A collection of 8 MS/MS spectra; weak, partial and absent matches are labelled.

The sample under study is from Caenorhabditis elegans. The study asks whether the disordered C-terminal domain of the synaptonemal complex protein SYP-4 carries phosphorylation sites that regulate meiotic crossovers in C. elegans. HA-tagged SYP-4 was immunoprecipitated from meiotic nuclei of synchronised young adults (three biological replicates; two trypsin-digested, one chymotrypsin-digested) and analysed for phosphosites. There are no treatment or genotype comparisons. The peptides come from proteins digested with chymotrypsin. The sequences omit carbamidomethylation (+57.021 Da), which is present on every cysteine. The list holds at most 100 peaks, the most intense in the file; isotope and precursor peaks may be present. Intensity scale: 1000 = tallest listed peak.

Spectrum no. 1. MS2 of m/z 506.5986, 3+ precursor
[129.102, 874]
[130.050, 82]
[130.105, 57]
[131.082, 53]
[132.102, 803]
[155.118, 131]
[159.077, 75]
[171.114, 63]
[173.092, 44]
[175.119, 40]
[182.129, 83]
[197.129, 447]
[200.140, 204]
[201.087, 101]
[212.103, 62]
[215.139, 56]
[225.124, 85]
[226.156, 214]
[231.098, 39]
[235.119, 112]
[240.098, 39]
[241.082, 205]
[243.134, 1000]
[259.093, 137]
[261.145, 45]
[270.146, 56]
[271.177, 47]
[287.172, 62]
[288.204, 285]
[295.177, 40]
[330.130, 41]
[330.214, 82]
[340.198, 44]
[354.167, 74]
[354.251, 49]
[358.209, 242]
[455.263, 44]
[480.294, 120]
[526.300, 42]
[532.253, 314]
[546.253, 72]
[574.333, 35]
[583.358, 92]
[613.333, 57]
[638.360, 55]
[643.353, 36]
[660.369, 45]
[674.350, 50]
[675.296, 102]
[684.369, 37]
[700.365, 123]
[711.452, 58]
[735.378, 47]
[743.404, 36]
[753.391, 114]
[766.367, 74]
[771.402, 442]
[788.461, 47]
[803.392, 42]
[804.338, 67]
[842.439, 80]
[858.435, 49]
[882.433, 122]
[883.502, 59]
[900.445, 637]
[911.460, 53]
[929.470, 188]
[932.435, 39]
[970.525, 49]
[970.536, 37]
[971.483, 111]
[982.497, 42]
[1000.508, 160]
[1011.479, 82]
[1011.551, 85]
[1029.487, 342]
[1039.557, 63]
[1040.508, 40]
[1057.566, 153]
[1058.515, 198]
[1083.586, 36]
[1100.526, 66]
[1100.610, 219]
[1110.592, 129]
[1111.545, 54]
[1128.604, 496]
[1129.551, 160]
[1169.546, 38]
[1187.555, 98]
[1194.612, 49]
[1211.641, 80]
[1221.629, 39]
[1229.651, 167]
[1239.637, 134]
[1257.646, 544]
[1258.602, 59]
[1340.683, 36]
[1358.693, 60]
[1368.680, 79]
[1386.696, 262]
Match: KASAPKKGDSSAEEL
ID confidence: 0.99
Precursor error: +0.4 ppm; Bonds covered: 12 of 14; Protein's organism: Caenorhabditis elegans; Peptide ends: one end was not made by the enzyme
Fragment ions: 132.102 = y1; 182.129 = b2-H2O; 200.140 = b2; 243.134 = y2-H2O; 261.145 = y2; 270.146 = b3-NH3; 287.172 = b3; 330.130 = internal-AEE; 330.214 = a4; 340.198 = b4-H2O; 354.251 = internal-PKK; 358.209 = b4; 455.263 = b5; 526.300 = internal-PKKGD; 583.358 = b6; 613.333 = internal-PKKGDS; 711.452 = b7; 883.502 = b9; 970.536 = b10; 1039.557 = b11-H2O; 1057.566 = b11; 1100.610 = a12; 1110.592 = b12-H2O; 1128.604 = b12; 1229.651 = a13; 1239.637 = b13-H2O; 1257.646 = b13; 1358.693 = a14; 1368.680 = b14-H2O; 1386.696 = b14

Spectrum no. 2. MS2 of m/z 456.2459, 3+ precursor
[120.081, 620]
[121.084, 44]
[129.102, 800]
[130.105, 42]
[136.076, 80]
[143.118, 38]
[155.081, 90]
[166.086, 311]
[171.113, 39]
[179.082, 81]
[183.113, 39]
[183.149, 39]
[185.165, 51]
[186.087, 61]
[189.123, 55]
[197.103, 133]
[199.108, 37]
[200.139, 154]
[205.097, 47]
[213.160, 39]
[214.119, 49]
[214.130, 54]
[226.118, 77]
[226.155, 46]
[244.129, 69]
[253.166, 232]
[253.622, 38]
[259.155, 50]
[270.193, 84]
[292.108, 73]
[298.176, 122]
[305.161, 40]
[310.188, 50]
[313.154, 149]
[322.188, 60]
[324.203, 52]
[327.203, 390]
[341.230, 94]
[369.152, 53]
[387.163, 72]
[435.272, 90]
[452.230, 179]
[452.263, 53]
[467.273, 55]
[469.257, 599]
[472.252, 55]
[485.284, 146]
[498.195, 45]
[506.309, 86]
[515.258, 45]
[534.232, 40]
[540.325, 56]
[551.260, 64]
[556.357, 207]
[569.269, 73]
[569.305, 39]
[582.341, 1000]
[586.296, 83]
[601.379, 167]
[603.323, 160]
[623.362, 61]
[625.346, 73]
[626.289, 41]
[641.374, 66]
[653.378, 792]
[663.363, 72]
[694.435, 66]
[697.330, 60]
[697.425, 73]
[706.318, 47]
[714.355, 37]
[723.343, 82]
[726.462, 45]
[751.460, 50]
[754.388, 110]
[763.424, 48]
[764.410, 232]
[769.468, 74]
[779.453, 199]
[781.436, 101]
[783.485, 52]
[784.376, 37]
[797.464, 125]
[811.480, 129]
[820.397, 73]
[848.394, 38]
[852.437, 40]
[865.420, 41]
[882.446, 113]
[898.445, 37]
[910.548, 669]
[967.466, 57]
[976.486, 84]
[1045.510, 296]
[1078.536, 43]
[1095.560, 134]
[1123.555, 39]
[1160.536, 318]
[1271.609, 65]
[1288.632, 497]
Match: AKQGSNQAIRFF
ID confidence: 0.99
Precursor error: +0.4 ppm; Bonds covered: 8 of 11; Protein's organism: Caenorhabditis elegans; Peptide ends: one end was not made by the enzyme
Fragment ions: 120.081 = imm(F); 121.084 = imm(F) M+1; 166.086 = y1; 183.113 = b2-NH3; 200.139 = b2; 310.188 = b3-H2O; 313.154 = y2; 341.230 = internal-AIR; 387.163 = internal-QGSN; 452.230 = y3-NH3; 469.257 = y3; 472.252 = b5; 569.269 = b6-NH3; 582.341 = y4; 586.296 = b6; 653.378 = y5; 697.330 = b7-NH3; 714.355 = b7; 764.410 = y6-NH3; 781.436 = y6

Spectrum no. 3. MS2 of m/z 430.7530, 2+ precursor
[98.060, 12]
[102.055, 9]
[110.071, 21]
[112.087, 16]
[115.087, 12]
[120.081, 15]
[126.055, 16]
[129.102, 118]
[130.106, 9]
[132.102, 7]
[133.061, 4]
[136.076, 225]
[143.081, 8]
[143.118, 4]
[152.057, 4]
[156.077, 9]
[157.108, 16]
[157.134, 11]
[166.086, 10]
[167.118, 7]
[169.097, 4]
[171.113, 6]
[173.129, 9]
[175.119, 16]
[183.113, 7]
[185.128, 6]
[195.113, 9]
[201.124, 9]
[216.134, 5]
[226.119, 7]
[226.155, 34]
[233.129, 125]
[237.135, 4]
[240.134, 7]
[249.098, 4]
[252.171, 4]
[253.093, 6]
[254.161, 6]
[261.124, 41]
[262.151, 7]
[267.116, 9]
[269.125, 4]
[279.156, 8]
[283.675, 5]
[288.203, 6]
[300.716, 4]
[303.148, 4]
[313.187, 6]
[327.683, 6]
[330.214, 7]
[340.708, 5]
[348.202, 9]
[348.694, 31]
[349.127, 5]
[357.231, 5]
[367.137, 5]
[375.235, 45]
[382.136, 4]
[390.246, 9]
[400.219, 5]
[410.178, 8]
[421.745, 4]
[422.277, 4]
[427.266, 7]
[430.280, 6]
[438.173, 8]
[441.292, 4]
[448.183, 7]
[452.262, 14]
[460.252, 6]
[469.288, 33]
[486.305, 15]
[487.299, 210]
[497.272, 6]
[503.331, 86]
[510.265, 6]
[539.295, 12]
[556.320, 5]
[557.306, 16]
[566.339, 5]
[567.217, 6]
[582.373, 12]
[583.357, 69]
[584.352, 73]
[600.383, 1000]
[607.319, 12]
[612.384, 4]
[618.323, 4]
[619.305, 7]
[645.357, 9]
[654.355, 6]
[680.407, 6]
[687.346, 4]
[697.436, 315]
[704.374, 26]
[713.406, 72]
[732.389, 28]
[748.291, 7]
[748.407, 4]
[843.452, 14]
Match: YPPKSRL
ID confidence: 0.60
Lower-ranked matches: YPIQALR - 0.40
Fragment ions under the best match: 112.087 = imm(R-NH3); 132.102 = y1; 136.076 = imm(Y); 167.118 = internal-PP-CO; 195.113 = internal-PP; 216.134 = internal-KS; 226.155 = internal-PK; 233.129 = a2; 252.171 = y4^2; 261.124 = b2; 288.203 = y2; 313.187 = internal-PKS; 340.708 = y6-NH3^2; 375.235 = y3; 421.745 = precursor-H2O^2; 469.288 = internal-PKSR; 486.305 = y4-NH3; 503.331 = y4; 566.339 = internal-PPKSR; 582.373 = y5-H2O; 583.357 = y5-NH3; 600.383 = y5; 680.407 = y6-NH3; 697.436 = y6

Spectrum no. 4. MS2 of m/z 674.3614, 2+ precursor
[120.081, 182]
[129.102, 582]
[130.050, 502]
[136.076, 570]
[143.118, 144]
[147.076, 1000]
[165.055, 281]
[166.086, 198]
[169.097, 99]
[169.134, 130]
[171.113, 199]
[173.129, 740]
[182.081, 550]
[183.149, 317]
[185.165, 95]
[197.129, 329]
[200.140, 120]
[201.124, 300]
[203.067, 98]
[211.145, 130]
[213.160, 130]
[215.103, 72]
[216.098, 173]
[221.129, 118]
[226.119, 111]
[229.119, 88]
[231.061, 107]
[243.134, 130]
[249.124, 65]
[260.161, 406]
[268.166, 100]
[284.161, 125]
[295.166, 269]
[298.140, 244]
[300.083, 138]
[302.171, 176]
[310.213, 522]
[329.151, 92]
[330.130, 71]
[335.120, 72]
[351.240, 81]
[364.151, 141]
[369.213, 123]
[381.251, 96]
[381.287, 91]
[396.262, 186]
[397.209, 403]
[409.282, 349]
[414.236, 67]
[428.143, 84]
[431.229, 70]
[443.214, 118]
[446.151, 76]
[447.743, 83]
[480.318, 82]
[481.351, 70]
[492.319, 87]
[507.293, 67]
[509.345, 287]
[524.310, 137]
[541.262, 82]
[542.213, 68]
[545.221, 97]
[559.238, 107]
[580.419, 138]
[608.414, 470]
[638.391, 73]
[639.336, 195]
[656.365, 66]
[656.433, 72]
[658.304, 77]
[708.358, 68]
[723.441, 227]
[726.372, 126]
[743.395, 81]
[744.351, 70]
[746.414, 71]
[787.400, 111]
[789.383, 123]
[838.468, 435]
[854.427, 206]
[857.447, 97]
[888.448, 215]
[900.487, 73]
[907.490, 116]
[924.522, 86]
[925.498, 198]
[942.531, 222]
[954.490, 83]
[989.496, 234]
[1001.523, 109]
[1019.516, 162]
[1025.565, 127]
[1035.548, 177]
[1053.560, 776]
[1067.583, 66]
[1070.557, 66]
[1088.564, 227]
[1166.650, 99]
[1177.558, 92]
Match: KAPVLVDDSQLY
ID confidence: 0.99
Precursor error: +0.0 ppm; Bonds covered: 9 of 11; Protein's organism: Caenorhabditis elegans; Peptide ends: one end was not made by the enzyme
Fragment ions: 136.076 = imm(Y); 182.081 = y1; 200.140 = b2; 268.166 = internal-APV; 295.166 = y2; 310.213 = internal-PVL; 330.130 = internal-VDD; 381.251 = internal-APVL; 396.262 = b4; 409.282 = internal-PVLV; 443.214 = internal-LVDD; 446.151 = internal-DDSQ; 481.351 = a5; 492.319 = b5-NH3; 509.345 = b5; 524.310 = internal-PVLVD; 580.419 = a6; 608.414 = b6; 639.336 = internal-PVLVDD; 723.441 = b7; 838.468 = b8; 907.490 = b9-H2O; 925.498 = b9; 1025.565 = a10; 1035.548 = b10-H2O; 1053.560 = b10; 1166.650 = b11

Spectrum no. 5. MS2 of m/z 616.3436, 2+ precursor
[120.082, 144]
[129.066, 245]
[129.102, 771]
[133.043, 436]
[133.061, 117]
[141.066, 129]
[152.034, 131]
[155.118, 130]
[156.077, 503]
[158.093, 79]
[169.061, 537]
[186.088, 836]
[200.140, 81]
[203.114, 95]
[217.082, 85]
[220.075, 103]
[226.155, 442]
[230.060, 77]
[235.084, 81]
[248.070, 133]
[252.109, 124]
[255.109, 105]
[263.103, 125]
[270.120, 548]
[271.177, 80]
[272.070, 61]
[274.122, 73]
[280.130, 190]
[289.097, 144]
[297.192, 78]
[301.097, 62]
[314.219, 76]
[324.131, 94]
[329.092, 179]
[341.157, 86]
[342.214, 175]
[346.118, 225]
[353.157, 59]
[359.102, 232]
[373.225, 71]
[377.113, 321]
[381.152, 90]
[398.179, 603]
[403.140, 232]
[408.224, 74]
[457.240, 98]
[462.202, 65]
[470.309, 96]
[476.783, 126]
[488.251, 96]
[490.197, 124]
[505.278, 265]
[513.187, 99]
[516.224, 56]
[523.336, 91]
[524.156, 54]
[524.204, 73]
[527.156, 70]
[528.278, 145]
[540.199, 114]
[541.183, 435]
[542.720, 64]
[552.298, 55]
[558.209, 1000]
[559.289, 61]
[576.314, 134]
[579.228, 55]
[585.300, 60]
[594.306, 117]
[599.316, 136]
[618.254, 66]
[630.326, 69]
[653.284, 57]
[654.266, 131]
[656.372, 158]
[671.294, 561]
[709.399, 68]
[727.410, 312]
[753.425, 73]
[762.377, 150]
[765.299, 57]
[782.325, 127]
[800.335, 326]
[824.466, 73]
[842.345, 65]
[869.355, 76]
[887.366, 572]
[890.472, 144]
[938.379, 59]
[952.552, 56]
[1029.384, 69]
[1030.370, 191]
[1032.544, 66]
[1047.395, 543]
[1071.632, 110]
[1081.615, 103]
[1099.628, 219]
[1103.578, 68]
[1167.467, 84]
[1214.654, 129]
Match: KAAAKADAPKFN
ID confidence: 0.99
Precursor error: +0.5 ppm; Bonds covered: 10 of 11; Protein's organism: Caenorhabditis elegans; Peptide ends: one end was not made by the enzyme
Fragment ions: 120.082 = imm(F); 133.061 = y1; 200.140 = b2; 263.103 = y2-NH3; 271.177 = b3; 280.130 = y2; 314.219 = a4; 342.214 = b4; 408.224 = y3; 470.309 = b5; 476.783 = b10^2; 488.251 = y4-NH3; 505.278 = y4; 523.336 = b6-H2O; 552.298 = y11^2; 559.289 = y5-NH3; 576.314 = y5; 656.372 = b7; 709.399 = b8-H2O; 727.410 = b8; 762.377 = y7; 824.466 = b9; 890.472 = y8; 952.552 = b10; 1032.544 = y10; 1071.632 = a11; 1081.615 = b11-H2O; 1099.628 = b11; 1103.578 = y11

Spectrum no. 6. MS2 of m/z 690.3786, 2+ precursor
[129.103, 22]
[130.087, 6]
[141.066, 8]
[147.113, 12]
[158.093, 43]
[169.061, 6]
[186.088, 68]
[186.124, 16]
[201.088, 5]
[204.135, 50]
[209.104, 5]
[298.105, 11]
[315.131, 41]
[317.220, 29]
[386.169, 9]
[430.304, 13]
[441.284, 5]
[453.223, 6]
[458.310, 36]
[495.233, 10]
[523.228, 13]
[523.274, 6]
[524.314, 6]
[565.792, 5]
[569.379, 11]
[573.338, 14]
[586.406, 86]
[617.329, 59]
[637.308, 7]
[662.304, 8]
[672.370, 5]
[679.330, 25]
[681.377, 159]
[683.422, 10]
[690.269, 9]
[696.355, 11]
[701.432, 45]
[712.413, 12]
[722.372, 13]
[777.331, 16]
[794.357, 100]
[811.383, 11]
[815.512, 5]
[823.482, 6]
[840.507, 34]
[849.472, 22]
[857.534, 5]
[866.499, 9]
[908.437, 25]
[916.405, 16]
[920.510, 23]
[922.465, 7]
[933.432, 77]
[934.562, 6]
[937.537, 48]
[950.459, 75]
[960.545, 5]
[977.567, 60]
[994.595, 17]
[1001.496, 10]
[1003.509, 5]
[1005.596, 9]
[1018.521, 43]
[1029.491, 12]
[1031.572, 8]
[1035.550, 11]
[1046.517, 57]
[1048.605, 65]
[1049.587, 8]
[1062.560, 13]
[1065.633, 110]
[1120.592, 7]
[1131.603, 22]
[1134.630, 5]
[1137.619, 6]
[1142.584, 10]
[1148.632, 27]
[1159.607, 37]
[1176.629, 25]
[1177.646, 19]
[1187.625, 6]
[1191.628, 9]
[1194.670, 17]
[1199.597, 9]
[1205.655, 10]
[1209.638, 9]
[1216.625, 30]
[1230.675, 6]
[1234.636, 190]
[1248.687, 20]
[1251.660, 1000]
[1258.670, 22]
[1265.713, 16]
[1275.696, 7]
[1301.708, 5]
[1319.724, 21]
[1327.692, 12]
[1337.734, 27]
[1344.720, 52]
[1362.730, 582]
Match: NAEAHRDRILGK
ID confidence: 0.99
Precursor error: -0.2 ppm; Bonds covered: 11 of 11; Protein's organism: Caenorhabditis elegans; Peptide ends: one end was not made by the enzyme
Fragment ions: 129.103 = y1-H2O; 130.087 = y1-NH3; 147.113 = y1; 158.093 = a2; 169.061 = b2-NH3; 186.088 = b2; 186.124 = y2-H2O; 204.135 = y2; 298.105 = b3-NH3; 315.131 = b3; 317.220 = y3; 386.169 = b4; 430.304 = y4; 495.233 = a5; 523.228 = b5; 523.274 = b9-H2O^2; 524.314 = y9-H2O^2; 569.379 = y5-NH3; 586.406 = y5; 617.329 = b11^2; 662.304 = b6-NH3; 679.330 = b6; 681.377 = precursor-H2O^2; 683.422 = y6-H2O; 701.432 = y6; 777.331 = b7-NH3; 794.357 = b7; 840.507 = y7-NH3; 857.534 = y7; 922.465 = a8; 933.432 = b8-NH3; 950.459 = b8; 977.567 = y8-NH3; 994.595 = y8; 1046.517 = b9-NH3; 1048.605 = y9-NH3; 1065.633 = y9; 1148.632 = a10; 1159.607 = b10-NH3; 1176.629 = b10; 1194.670 = y10; 1216.625 = b11-NH3; 1248.687 = y11-NH3; 1265.713 = y11

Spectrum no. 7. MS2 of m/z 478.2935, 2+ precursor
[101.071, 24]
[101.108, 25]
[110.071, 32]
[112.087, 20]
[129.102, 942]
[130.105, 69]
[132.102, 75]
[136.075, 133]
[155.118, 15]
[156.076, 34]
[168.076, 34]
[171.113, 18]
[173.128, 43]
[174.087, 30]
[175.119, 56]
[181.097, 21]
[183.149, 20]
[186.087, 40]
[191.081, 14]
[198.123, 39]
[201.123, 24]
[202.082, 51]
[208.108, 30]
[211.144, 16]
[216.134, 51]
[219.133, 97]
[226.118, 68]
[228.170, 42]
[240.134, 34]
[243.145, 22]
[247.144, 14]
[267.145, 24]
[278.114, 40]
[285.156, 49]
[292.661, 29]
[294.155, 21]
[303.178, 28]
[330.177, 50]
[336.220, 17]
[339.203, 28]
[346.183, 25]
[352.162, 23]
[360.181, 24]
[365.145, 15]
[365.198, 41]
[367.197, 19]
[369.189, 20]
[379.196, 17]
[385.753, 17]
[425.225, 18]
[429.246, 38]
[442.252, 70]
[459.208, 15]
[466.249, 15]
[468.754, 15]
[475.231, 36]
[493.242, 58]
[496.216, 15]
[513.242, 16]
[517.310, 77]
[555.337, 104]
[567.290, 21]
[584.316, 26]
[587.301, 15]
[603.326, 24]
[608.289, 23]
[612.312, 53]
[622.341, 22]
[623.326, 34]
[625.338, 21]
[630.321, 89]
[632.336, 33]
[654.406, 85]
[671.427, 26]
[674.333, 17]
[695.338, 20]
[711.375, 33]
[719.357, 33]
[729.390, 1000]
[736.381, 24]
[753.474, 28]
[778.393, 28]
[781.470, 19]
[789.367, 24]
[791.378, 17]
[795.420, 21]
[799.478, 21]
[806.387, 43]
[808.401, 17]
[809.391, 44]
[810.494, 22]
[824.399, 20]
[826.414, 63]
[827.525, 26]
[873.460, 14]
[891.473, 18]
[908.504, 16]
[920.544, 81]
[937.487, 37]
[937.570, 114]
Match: QGVVIRQR
ID confidence: 0.85
Lower-ranked matches: other - 0.15
Precursor error: +0.2 ppm; Bonds covered: 5 of 7; Protein's organism: Caenorhabditis elegans; Peptide ends: one end was not made by the enzyme
Fragment ions: 101.071 = a1; 112.087 = imm(R-NH3); 168.076 = b2-H2O; 175.119 = y1; 186.087 = b2; 267.145 = b3-H2O; 285.156 = b3; 303.178 = y2; 336.220 = y5^2; 367.197 = b4-NH3; 385.753 = y6^2; 442.252 = y3-NH3; 555.337 = y4-NH3; 654.406 = y5-NH3; 671.427 = y5; 753.474 = y6-NH3; 781.470 = b7; 810.494 = y7-NH3; 827.525 = y7

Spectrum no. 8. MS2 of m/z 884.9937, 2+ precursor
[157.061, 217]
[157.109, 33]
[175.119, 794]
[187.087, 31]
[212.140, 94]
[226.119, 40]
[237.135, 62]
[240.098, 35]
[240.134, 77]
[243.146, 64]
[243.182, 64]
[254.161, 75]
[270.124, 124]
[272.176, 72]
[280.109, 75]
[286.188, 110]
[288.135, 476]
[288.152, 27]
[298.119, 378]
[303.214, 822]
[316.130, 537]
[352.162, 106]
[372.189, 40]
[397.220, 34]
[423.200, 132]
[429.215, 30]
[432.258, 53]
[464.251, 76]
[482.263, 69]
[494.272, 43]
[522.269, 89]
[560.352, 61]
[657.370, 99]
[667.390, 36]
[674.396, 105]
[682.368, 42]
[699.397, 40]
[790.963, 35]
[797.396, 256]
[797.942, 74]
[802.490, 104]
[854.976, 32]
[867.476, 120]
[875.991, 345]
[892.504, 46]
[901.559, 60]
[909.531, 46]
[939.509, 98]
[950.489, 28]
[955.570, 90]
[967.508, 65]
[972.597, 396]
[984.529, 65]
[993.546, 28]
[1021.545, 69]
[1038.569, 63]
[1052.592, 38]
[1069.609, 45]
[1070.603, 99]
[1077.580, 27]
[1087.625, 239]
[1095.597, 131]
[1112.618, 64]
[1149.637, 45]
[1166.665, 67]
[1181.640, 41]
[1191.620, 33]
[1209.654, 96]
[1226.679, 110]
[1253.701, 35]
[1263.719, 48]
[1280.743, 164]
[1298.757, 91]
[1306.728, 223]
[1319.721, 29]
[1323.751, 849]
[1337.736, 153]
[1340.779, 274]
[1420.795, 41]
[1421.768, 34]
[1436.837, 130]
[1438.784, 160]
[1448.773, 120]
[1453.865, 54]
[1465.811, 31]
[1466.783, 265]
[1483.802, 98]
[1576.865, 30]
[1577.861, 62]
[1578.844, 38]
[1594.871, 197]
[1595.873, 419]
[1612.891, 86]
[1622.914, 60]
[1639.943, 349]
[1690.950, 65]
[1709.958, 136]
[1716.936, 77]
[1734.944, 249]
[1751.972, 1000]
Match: EWIPRDAVKNKEKR
ID confidence: 0.99
Precursor error: -0.9 ppm; Bonds covered: 12 of 13; Protein's organism: Caenorhabditis elegans; Peptide ends: one end was not made by the enzyme
Fragment ions: 157.109 = y1-H2O; 175.119 = y1; 243.146 = internal-KN; 254.161 = internal-PR; 286.188 = y2-NH3; 288.135 = a2; 298.119 = b2-H2O; 303.214 = y2; 316.130 = b2; 372.189 = internal-NKE; 429.215 = b3; 432.258 = y3; 560.352 = y4; 657.370 = y5-NH3; 667.390 = internal-PRDAVK; 674.396 = y5; 682.368 = b5; 797.396 = b6; 797.942 = b13^2; 802.490 = y6; 875.991 = precursor-H2O^2; 901.559 = y7; 939.509 = a8; 955.570 = y8-NH3; 967.508 = b8; 972.597 = y8; 1069.609 = y9-H2O; 1070.603 = y9-NH3; 1077.580 = b9-H2O; 1087.625 = y9; 1095.597 = b9; 1191.620 = b10-H2O; 1319.721 = b11-H2O; 1323.751 = y11-NH3; 1337.736 = b11; 1340.779 = y11; 1436.837 = y12-NH3; 1438.784 = a12; 1448.773 = b12-H2O; 1453.865 = y12; 1466.783 = b12; 1576.865 = b13-H2O; 1594.871 = b13; 1622.914 = y13-NH3; 1639.943 = y13